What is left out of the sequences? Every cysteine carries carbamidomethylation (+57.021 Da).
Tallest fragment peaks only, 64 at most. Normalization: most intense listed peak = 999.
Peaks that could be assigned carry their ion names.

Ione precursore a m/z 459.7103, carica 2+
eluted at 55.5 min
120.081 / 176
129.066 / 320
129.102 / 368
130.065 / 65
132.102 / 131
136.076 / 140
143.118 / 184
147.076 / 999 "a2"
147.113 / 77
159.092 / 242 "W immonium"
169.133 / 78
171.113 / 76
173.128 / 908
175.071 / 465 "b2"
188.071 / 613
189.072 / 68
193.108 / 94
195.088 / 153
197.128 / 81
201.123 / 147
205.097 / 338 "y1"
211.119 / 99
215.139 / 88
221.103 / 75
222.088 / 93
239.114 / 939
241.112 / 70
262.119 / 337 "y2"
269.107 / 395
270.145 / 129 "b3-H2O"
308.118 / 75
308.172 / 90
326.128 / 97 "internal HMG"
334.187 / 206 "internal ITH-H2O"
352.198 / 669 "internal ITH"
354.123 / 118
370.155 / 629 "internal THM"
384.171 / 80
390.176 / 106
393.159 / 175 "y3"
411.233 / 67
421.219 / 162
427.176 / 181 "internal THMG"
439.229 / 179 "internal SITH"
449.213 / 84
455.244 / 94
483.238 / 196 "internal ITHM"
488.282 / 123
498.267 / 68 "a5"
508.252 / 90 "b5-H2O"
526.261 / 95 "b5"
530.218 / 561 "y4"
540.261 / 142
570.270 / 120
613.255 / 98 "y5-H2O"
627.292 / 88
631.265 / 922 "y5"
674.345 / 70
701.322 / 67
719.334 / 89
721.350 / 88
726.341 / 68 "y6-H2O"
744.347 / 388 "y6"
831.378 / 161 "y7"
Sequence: SSITHMGW (confidence 99%)
Formula: C40H59N11O12S; Matched intensity: 51%; Organism: Homo sapiens

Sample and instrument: The origin of the sample is Homo sapiens. Peptides were generated by digestion with chymotrypsin. MS2 spectra: HCD, acquired on Orbitrap Eclipse.